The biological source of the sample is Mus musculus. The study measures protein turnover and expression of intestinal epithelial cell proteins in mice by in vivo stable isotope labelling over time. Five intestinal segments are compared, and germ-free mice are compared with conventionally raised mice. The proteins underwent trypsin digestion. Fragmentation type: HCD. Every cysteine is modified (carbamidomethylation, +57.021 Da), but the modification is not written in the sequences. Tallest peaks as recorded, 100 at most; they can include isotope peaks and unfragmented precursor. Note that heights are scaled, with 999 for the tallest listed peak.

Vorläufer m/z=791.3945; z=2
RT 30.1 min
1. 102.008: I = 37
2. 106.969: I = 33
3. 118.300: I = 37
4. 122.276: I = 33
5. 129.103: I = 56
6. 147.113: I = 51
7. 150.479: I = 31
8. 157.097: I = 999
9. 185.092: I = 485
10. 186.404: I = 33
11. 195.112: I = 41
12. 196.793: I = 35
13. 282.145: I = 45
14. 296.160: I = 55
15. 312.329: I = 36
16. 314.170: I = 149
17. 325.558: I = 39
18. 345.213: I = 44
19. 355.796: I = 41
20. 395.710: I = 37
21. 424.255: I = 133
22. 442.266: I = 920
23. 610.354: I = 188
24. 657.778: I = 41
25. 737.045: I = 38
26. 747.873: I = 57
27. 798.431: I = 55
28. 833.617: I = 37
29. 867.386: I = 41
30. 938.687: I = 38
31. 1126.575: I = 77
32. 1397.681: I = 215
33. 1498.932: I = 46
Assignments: 147.113 y1 +K, 345.213 y3 +PT, 442.266 y4 +P, 610.354 y6 +PA, 798.431 y8 +ST, 1126.575 y11 +AEQ, 1397.681 y14 +PSS, 747.873 y15^2 +P, 185.092 b2 +SP, 282.145 b3 +P, 129.103 y1-H2O, 424.255 y4-H2O, 157.097 a2, 195.112 int(PP), 296.160 int(PPT)
ID: SPPSSAEQSTPAPPTK 99%
Mods: none
Intensity explained: 81%
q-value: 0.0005
From protein: Ladinin-1 (Lad1, P57016)
Position in protein: 328-343
Species: Mus musculus
Observed mass: 1580.774 Da
Order taken from the database: A6-Q8, S9-T10, P11-A12, P14-T15